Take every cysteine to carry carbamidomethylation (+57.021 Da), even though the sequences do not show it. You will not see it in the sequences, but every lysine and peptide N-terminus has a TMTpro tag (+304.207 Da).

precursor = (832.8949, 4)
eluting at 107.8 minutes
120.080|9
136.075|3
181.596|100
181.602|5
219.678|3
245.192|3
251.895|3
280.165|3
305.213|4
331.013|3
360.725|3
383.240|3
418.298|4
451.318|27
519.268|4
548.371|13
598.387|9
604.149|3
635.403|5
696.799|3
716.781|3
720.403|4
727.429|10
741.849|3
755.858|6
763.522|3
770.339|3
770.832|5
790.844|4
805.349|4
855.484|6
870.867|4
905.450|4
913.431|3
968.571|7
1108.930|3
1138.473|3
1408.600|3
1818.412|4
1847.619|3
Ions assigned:
| m/z | ion |
|---|---|
| 451.32 | y1 +K |
| 598.39 | y2 +F |
| 727.43 | y3 +E |
| 855.48 | y4 +Q |
| 968.57 | y5 +I |
| 696.80 | b9²⁺ |
| 770.34 | b10²⁺ +F |
| 120.08 | imm F |
| 305.21 | cleaved tag |
Peptide call: QAQRGS(ph)S(ph)NVFSMFEQAQIQEFK
Estimated probability: 0.85
Other candidates: none
Intensity explained: 27%; Backbone bonds with an ion: 7 of 21; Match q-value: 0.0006

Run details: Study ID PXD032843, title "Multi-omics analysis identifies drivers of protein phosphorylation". The sample comes from Mus musculus. The sample: strain: Collaborative Cross strains (mixed in multiplex); material: heart; treatment: fasted 6 hours; extract: Fe-NTA phosphopeptide enrichment; multiplexed samples: male and female mice of 58 Collaborative Cross strains plus pooled reference. Enzyme: trypsin. Fragmentation = HCD.